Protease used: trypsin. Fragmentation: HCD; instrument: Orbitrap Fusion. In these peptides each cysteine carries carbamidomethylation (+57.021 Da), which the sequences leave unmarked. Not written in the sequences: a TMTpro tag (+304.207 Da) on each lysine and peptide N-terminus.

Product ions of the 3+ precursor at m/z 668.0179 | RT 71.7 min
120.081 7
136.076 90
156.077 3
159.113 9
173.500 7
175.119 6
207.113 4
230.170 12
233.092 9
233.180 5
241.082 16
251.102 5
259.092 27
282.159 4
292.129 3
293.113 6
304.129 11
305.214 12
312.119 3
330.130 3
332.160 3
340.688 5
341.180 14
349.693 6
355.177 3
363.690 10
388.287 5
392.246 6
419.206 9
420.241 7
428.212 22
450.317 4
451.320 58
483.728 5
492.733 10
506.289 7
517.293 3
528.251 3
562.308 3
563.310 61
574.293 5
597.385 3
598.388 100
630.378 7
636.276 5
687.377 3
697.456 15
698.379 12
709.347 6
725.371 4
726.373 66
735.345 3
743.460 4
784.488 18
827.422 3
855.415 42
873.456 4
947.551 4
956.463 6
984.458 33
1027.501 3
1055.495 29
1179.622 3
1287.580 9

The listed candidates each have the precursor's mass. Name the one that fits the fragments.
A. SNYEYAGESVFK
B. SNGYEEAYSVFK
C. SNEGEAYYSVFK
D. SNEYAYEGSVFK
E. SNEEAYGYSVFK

Candidate B, SNGYEEAYSVFK. b and y ions matched: 6 for A, 12 for B, 8 for C, 6 for D and 8 for E.

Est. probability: 99%
Peak annotations:
immonium F: 120.081
immonium Y: 136.076
internal YS-H2O: 233.092
internal EE-H2O: 241.082
internal YS: 251.102
internal EE: 259.092
internal YE: 293.113
intact tag: 305.214
internal EEA-H2O: 312.119
internal EEA: 330.130
b1: 392.246
y1: 451.320
b2: 506.289
b3: 563.310
y2: 598.388
y3: 697.456
a4: 698.379
b4-NH3: 709.347
b4: 726.373
y4: 784.488
a5: 827.422
b5: 855.415
y5: 947.551
a6: 956.463
b6: 984.458
a7: 1027.501
b7: 1055.495
b9-H2O: 1287.580